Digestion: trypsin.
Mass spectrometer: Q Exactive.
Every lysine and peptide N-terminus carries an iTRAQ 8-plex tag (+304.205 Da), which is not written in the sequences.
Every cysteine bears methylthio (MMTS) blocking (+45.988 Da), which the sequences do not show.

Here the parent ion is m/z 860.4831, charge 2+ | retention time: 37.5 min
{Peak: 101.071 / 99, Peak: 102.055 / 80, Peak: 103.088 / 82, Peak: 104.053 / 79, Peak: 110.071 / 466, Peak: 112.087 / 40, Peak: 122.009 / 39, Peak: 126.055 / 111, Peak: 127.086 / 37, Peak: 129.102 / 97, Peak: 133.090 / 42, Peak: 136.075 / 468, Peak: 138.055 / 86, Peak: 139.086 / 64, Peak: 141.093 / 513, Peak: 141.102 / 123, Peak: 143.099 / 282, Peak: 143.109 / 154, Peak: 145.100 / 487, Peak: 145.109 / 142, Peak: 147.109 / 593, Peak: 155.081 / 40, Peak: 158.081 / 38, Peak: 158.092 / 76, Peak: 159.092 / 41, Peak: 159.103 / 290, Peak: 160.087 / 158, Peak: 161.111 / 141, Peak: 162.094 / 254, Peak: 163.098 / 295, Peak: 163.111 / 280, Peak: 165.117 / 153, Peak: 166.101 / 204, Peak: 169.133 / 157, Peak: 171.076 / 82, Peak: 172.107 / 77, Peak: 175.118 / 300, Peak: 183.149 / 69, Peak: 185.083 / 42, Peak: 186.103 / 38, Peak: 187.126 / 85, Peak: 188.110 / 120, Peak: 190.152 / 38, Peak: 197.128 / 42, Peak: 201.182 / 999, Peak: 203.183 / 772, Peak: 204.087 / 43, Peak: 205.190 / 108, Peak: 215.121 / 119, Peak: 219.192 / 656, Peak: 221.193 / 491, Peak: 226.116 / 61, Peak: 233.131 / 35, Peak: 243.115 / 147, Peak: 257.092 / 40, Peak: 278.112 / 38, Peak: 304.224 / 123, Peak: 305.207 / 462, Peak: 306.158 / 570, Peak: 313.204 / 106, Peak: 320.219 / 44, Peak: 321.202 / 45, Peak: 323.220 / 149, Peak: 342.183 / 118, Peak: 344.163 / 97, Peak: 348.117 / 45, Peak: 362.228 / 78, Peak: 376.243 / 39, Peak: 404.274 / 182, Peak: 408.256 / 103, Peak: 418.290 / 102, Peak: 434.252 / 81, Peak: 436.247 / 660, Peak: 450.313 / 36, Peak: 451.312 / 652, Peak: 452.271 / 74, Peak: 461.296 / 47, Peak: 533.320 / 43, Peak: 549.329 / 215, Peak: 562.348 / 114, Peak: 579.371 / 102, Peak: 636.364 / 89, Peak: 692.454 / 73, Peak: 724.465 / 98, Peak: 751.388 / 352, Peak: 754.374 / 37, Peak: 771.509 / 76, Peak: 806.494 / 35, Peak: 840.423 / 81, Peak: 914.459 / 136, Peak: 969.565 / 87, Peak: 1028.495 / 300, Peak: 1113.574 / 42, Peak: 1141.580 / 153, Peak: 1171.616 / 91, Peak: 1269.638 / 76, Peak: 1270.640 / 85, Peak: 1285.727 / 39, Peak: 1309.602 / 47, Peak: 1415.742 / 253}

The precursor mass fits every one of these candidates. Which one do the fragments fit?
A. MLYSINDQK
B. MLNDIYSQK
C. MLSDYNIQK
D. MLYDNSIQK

C
Matched b and y ions per candidate: 7 for A, 7 for B, 14 for C and 9 for D.

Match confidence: very high, 99%
Explained peaks: 101.071 = immonium Q, 104.053 = immonium M, 136.075 = immonium Y, 408.256 = a1, 436.247 = b1, 451.312 = y1, 549.329 = b2, 562.348 = y2-NH3, 579.371 = y2, 636.364 = b3, 692.454 = y3, 751.388 = b4, 806.494 = y4, 914.459 = b5, 969.565 = y5, 1028.495 = b6, 1113.574 = a7, 1141.580 = b7, 1171.616 = y7, 1269.638 = b8, 1270.640 = b8 M+1